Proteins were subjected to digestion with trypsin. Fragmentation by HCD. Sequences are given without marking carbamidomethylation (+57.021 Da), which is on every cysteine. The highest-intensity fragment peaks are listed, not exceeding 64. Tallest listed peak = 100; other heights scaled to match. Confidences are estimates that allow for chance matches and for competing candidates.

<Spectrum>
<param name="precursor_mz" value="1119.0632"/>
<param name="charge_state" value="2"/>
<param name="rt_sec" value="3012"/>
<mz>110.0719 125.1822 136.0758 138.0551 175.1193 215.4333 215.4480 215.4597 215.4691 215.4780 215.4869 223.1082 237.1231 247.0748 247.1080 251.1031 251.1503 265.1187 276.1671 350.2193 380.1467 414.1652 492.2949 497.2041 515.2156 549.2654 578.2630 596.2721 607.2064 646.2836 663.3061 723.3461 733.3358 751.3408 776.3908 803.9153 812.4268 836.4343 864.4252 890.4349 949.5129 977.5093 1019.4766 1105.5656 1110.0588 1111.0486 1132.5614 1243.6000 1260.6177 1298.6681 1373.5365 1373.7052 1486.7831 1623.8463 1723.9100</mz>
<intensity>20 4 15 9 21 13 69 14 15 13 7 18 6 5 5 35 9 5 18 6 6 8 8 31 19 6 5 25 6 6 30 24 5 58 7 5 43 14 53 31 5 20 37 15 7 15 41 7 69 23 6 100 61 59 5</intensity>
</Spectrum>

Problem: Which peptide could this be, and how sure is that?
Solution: {"SYYTVHLLQLENINSGETR": "almost certain"}

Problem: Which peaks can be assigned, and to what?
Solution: 1373.7052 y12+, 1260.6177 y11+, 1486.7831 y13+, 1623.8463 y14+, 751.3408 b6+, 864.4252 b7+, 812.4268 y14++, 1132.5614 y10+, 1019.4766 y9+, 251.1031 b2+, 890.4349 y8+, 497.2041 b4-H2O+, 663.3061 y6+, 596.2721 b5-H2O+, 723.3461 a6+, 175.1193 y1+, 977.5093 b8+, 110.0719 imm H, 515.2156 b4+, 276.1671 y2+, 223.1082 a2+, 136.0758 imm Y, 1105.5656 b9+, 836.4343 a7+, 251.1503 internal-HL, 414.1652 b3+, 492.2949 internal-HLLQ, 776.3908 y7+, 1243.6000 y11-NH3+, 1110.0588 parent-H2O++, 549.2654 y5+, 350.2193 internal-VHL, 646.2836 y6-NH3+, 237.1231 internal-YT-CO, 733.3358 b6-H2O+, 949.5129 a8+, 803.9153 y14-NH3++, 265.1187 internal-YT, 247.1080 internal-YT-H2O

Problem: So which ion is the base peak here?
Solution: Ion: y12+. m/z: 1373.7052. Corresponds to the last 12 residues (LQLENINSGETR), charge 1+.

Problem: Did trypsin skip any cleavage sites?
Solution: No, none.